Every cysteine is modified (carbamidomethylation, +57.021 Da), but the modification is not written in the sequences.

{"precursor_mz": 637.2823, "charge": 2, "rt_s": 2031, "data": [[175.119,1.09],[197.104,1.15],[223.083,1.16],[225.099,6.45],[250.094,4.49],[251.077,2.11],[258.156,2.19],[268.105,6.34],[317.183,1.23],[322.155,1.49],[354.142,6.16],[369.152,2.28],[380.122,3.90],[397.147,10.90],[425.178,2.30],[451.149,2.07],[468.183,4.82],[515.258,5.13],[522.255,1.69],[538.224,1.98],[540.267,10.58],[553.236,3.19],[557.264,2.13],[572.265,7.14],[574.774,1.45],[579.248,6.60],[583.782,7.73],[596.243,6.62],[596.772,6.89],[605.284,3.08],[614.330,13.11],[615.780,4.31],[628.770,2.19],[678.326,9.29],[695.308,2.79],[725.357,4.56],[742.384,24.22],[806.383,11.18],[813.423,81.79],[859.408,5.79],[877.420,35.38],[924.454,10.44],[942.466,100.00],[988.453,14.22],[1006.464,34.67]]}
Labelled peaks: y1 (175.119) | b2-H2O (250.094) | y2-CH4SO (258.156) | b2 (268.105) | y2 (322.155) | a3 (369.152) | b3 (397.147) | b4 (468.183) | y4-CH4SO (515.258) | y9-CH4SO(2+) (540.267) | y9(2+) (572.265) | b5 (596.243) | prec-CH4SO(2+) (605.284) | y5-CH4SO (614.330) | prec-NH3(2+) (628.770) | y5 (678.326) | b6 (695.308) | y6-CH4SO (742.384) | y6 (806.383) | y7-CH4SO (813.423) | y7-H2O (859.408) | y7 (877.420) | y8-CH4SO (942.466) | y8-H2O (988.453) | y8 (1006.464)
Match: [Carbamyl]-SHEAQVQEM[Oxidation]R - strong
Monoisotopic mass: 1272.5517 Da | Error: -1.3 ppm | Share of listed intensity explained: 84% | Cleavages seen: 8 of 9 | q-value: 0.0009 | Species: Homo sapiens | Observed mass: 1272.550 Da

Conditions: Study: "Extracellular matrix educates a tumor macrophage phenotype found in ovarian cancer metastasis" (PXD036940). The sample under study is from Homo sapiens. Sample details: clinical group: ovarian cancer metastasis; extract: ECM enrichment, urea solubilization, trypsin digest. Digestion: trypsin. Mass spectrometer: Q Exactive.